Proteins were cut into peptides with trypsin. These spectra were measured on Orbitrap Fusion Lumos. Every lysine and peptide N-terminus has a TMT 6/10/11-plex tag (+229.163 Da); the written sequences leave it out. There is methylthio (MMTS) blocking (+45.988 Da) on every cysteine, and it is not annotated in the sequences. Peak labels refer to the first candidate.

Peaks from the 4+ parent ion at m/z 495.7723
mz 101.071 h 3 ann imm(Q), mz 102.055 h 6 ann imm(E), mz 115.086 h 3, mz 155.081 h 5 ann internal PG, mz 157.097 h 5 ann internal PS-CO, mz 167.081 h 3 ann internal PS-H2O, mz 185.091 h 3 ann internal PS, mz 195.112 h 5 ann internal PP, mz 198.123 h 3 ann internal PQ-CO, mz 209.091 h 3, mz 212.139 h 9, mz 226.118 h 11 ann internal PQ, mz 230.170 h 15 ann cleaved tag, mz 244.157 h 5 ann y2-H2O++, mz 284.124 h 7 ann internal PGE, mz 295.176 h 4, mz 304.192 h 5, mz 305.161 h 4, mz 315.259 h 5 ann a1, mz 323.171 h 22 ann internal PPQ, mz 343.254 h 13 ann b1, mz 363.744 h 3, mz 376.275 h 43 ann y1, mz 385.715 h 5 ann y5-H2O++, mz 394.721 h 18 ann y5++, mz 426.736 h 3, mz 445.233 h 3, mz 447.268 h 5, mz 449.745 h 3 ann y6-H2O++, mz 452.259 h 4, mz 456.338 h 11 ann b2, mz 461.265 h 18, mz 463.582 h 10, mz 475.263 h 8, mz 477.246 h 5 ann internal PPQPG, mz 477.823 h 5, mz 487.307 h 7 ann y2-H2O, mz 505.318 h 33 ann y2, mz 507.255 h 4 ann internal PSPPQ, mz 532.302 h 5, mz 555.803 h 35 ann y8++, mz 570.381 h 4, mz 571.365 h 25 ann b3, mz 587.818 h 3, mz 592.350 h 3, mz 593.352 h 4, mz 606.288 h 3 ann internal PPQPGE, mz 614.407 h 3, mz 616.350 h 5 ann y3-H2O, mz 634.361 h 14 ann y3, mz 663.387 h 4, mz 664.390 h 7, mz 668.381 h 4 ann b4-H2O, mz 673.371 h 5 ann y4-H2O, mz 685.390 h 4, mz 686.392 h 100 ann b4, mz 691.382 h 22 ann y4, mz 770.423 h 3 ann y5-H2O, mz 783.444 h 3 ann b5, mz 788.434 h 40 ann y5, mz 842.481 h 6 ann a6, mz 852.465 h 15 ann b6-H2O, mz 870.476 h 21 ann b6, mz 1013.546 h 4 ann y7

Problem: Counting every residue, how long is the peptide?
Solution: It contains 14 residues.

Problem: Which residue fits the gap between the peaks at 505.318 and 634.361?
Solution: The residue matching the gap of 129.043 is glutamate (E), residue mass 129.043.

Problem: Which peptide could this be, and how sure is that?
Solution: ILDDPSPPQPGEEK
Reliability: 99%
Alternatives: -

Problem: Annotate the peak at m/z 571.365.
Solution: The peak at m/z 571.365 is the ion b3, which here means the first 3 residues (ILD), charge 1+.

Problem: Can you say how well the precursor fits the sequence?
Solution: m/z (calc) = 495.7727; error = -0.8 ppm.

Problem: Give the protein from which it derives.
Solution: Carnitine O-palmitoyltransferase 1, muscle isoform (Cpt1b, Q924X2), residues 367 to 380.